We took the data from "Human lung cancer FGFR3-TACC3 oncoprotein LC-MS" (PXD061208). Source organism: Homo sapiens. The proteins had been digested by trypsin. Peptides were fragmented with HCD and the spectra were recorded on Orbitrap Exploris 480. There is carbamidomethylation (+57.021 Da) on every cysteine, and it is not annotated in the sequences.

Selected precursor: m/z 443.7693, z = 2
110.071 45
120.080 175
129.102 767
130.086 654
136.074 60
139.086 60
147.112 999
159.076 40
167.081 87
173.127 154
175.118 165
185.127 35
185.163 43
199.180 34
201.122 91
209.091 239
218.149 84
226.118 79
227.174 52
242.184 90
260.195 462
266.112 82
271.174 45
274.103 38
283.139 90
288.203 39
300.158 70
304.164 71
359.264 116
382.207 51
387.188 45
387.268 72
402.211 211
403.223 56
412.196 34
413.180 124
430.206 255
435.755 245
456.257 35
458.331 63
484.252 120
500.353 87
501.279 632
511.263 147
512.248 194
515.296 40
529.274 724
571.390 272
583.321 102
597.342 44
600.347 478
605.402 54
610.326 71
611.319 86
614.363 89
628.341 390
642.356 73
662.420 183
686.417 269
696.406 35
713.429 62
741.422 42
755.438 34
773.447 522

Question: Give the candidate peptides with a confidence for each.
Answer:
* ISDALVLR	0.99

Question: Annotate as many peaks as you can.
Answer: 173.127: a2, 175.118: y1, 201.122: b2, 271.174: y2-NH3, 288.203: y2, 387.188: b4, 387.268: y3, 500.353: y4, 571.390: y5, 686.417: y6, 755.438: y7-H2O, 773.447: y7

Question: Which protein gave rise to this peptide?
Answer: Single-strand DNA endonuclease ASTE1 (ASTE1, Q2TB18), residues 342 to 349.

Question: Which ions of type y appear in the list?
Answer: y1, y2, y3, y4, y5, y6 and y7.

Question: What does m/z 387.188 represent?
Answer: m/z 387.188 = b4; the first 4 residues (ISDA), charge 1+.

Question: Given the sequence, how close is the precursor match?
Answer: The error is -4.9 ppm, given a calculated m/z of 443.7715.